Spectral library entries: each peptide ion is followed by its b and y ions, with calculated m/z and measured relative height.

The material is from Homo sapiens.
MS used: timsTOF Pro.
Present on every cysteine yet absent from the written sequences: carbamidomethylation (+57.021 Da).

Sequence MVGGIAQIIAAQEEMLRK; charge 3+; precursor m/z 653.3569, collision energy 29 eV
  864.477=1000 [y16²⁺]
  715.395=789 [y12²⁺]
  835.967=603 [y15²⁺]
  231.116=528 [b2]
  345.159=447 [b4]
  676.381=397 [y5]
  594.824=354 [y10²⁺]
  750.914=317 [y13²⁺]
  770.423=317 [b8]
  1004.519=304 [y8]
  303.214=286 [y2]
  416.298=286 [y3]
  1075.556=286 [y9]
  1188.641=236 [y10]
  807.456=205 [y14²⁺]
  657.339=155 [b7]
  1301.725=155 [y11]
  547.338=118 [y4]
  805.424=118 [y6]
  914.011=118 [y17²⁺]
  458.243=62 [b5]
  933.482=56 [y7]

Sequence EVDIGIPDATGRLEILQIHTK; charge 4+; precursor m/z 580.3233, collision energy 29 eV
  370.227=1000 [y6²⁺]
  654.393=968 [y11²⁺]
  846.476=958 [y15²⁺]
  704.917=610 [y12²⁺]
  740.436=610 [y13²⁺]
  797.949=453 [y14²⁺]
  846.962=389 [b16²⁺]
  931.528=379 [y17²⁺]
  498.303=232 [y4]
  739.446=232 [y6]
  626.362=221 [y5]
  514.251=105 [b5]
  724.388=105 [b7]

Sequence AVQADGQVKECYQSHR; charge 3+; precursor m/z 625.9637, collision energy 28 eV
  853.389=1000 [y14²⁺]
  593.780=798 [b11²⁺]
  527.268=468 [y4]
  696.328=248 [y11²⁺]
  789.360=239 [y13²⁺]
  979.405=229 [y7]
  753.841=165 [y12²⁺]
  1107.500=92 [y8]

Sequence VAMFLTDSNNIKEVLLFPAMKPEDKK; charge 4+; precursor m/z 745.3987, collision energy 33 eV
  522.281=1000 [y9²⁺]
  887.003=419 [y15²⁺]
  302.153=375 [b3]
  616.330=316 [y5]
  708.900=316 [y12²⁺]
  595.816=287 [y10²⁺]
  449.222=243 [b4]
  562.306=184 [b5]
  732.364=162 [b13²⁺]
  1043.555=154 [y9]
  1209.141=154 [y21²⁺]
  946.503=132 [y8]